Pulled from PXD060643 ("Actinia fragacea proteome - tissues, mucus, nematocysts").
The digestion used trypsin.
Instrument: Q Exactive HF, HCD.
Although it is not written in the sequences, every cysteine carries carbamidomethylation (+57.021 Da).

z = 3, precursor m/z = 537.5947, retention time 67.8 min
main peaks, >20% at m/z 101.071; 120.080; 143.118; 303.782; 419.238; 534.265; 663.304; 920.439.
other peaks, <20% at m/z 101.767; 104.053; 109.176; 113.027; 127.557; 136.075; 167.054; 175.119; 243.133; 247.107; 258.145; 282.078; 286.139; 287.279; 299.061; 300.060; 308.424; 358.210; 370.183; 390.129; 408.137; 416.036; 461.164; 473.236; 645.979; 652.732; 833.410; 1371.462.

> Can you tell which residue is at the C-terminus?
R (arginine).

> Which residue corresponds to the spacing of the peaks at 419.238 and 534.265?
Here the gap is 115.027, a match for aspartate (D) with its residue mass of 115.027.

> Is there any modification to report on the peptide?
Modifications to report: none.

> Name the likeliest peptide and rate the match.
EYDAVISGIEDPFR
Conf.: 0.99
Alternative assignments: none

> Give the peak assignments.
120.080 [imm(F)], 136.075 [imm(Y)], 175.119 [y1], 243.133 [IE internal], 258.145 [ISG internal], 286.139 [DAV internal], 390.129 [b3-H2O], 408.137 [b3], 419.238 [y3], 461.164 [b4-H2O], 534.265 [y4], 663.304 [y5], 833.410 [y7], 920.439 [y8]

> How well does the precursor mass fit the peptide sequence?
Expected m/z 537.5947; deviation -0.1 ppm.

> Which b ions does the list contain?
b3.

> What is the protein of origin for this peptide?
Cytochrome c oxidase subunit 5B, mitochondrial-like (LOC116293576, A0A6P8HW62, Actinia tenebrosa), residues 58 to 71.